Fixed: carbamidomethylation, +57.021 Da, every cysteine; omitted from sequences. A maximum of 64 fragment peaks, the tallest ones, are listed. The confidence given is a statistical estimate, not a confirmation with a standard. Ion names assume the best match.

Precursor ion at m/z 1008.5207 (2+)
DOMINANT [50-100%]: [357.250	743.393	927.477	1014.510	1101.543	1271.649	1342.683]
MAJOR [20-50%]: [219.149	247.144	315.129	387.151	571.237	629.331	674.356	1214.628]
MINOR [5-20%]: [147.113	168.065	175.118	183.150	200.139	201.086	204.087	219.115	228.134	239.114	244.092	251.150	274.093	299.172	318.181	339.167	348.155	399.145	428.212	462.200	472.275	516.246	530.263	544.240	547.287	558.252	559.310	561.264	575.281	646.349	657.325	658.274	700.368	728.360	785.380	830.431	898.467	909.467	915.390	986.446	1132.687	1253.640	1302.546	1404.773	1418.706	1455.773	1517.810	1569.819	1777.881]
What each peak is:
m/z 147.113: y1 +K
m/z 357.250: y3 +PI
m/z 472.275: y4 +D
m/z 559.310: y5 +S
m/z 646.349: y6 +S
m/z 743.393: y7 +P
m/z 830.431: y8 +S
m/z 927.477: y9 +P
m/z 1014.510: y10 +S
m/z 1101.543: y11 +S
m/z 1214.628: y12 +L
m/z 1271.649: y13 +G
m/z 1342.683: y14 +A
m/z 1455.773: y15 +L
m/z 1569.819: y16 +N
m/z 247.144: b2 +VF
m/z 318.181: b3 +A
m/z 561.264: b5 +EN
m/z 674.356: b6 +L
m/z 909.467: y9-18
m/z 1253.640: y13-18
m/z 544.240: b5-17
m/z 657.325: b6-17
m/z 728.360: b7-17
m/z 785.380: b8-17
m/z 898.467: b9-17
m/z 219.149: a2
m/z 200.139: NL-28 internal
m/z 201.086: AE internal
m/z 219.115: FA internal
m/z 228.134: NL internal
m/z 244.092: EN internal
m/z 299.172: NLA internal
m/z 315.129: AEN internal
m/z 348.155: FAE internal
m/z 387.151: PSSD internal
m/z 428.212: AENL internal
m/z 462.200: FAEN internal
m/z 571.237: PSPSSD internal
Top hit: VFAENLAGLSSPSPSSDPIK
Reliability: almost certain
Close rivals: nothing close
Modifications: none
Precursor error: +2.8 ppm
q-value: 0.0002
Observed mass: 2015.027 Da
Residues the ladder does not order: V1-F2, P18-I19

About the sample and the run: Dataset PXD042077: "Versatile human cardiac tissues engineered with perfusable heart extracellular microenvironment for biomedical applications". Species of origin: Sus scrofa domesticus. Recorded for this sample: material: decellularized heart extracellular matrix hydrogel. Digestion protease: trypsin. The fragmentation method was HCD, and the measurements were made on Q Exactive HF.